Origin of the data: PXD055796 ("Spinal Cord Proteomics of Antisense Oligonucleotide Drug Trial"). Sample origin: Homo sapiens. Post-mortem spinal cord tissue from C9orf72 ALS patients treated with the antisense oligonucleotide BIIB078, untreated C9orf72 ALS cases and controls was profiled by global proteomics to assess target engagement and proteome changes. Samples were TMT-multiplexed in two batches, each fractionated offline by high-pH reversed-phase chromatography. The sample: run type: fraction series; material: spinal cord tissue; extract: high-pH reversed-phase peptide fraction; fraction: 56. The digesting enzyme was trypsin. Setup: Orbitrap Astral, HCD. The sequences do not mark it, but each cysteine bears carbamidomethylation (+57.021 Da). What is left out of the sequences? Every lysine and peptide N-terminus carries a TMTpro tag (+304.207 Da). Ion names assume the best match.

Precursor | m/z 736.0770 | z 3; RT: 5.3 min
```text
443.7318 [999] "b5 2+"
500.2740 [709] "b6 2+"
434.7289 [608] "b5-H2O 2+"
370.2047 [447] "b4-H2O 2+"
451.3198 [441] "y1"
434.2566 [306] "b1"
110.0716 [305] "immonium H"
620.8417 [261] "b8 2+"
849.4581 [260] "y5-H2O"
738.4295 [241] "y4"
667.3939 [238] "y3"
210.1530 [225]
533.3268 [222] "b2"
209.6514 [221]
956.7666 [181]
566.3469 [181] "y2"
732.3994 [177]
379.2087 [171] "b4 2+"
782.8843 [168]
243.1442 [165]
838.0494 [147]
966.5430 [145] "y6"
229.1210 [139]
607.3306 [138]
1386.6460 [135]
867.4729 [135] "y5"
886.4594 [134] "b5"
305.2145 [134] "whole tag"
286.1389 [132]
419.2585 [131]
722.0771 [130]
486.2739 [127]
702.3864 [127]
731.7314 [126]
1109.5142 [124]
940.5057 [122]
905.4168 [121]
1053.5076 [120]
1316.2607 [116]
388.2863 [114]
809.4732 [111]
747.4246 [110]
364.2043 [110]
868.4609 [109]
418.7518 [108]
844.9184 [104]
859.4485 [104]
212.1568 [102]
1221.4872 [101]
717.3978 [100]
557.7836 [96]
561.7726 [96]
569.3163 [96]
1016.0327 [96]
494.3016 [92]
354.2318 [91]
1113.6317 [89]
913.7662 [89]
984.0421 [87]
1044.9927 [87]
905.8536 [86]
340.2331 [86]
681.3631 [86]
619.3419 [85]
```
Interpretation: EVHSEIIQVEATDK
ID confidence: very strong, 99%
Modified residues: only the fixed ones | Theoretical neutral mass: 2205.2138 Da | Matched intensity: 52% | Species: Homo sapiens | Residues whose order the peaks leave open: H3-S4, I7-Q8